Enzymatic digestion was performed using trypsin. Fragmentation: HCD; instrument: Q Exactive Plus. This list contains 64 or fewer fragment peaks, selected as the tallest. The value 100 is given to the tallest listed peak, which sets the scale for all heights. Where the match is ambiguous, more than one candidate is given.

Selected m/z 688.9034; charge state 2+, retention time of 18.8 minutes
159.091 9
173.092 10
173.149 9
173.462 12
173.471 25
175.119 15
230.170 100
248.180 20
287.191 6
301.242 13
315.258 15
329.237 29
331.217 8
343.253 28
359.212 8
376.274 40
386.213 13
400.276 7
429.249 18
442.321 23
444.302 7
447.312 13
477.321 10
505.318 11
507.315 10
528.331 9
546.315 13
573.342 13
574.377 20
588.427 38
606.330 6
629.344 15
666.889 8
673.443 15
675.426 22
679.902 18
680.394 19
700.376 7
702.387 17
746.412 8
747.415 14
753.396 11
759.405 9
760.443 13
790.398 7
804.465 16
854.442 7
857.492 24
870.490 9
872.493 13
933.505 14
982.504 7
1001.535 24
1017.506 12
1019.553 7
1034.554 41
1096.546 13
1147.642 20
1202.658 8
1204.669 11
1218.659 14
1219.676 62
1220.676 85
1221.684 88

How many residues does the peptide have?
The peptide has 8 residues.

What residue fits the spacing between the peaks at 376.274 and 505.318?
The interval measures 129.044 and matches glutamate (E), residue mass 129.043.

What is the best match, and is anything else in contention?
1. (+229.16)-LTEEGLEK(+229.16), probability 99%

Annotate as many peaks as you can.
m/z 230.17: intact tag
m/z 315.26: a(1)
m/z 343.25: b(1)
m/z 376.27: y(1)
m/z 444.30: b(2)
m/z 505.32: y(2)
m/z 573.34: b(3)
m/z 675.43: y(4)
m/z 679.90: precursor-H2O++
m/z 680.39: precursor-NH3++
m/z 702.39: b(4)
m/z 759.41: b(5)
m/z 804.47: y(5)
m/z 872.49: b(6)
m/z 933.51: y(6)
m/z 1001.54: b(7)
m/z 1034.55: y(7)
Probable second peptide in the scan: (+229.16)-TTSSFTQNLPPTDAK(+229.16) [z=3] - y(2) 447.31, b(4) 606.33, b(5) 753.40, y(5) 760.44, b(6) 854.44, y(6) 857.49, b(7) 982.50, b(8) 1096.55